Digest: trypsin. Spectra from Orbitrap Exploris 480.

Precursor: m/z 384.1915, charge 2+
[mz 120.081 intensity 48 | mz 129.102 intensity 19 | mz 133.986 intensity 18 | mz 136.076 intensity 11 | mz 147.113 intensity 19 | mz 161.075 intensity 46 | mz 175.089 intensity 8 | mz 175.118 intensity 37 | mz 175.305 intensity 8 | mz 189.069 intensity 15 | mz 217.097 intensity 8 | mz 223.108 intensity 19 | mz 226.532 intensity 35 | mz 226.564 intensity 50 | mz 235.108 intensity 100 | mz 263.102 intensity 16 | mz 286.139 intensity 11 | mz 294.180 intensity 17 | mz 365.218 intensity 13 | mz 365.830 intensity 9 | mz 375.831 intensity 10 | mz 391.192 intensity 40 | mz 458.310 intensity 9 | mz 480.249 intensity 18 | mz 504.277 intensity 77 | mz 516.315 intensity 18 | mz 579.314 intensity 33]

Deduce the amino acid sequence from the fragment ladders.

Converting the precursor at m/z 384.1915 (2+) to neutral mass gives 766.368 Da.

y ladder (C-terminus first), start = water + proton (19.018):
y1 147.113: +128.095 = K
y2 294.180: +147.067 = F
y3 365.218: +71.038 = A
y4 480.249: +115.031 = D
y5 579.314: +99.065 = V
Last y -> MH+ (whole peptide): 188.06 = a mass that would fit G + M, or S + T

What the steps support is {188.06}VDAFK; they leave the rest open.

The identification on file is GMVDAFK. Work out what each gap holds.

The gap of 188.06 is GM, calculated 188.062.
Peptide mass: 766.368 Da (calculated).

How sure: 0.99
Matched peaks:
- y1, 147.113
- y2, 294.180
- y3, 365.218
- y4, 480.249
- y5, 579.314
- b2, 189.069
- y1-H2O, 129.102
- a2, 161.075
- int. VDA, 286.139
- imm(F), 120.081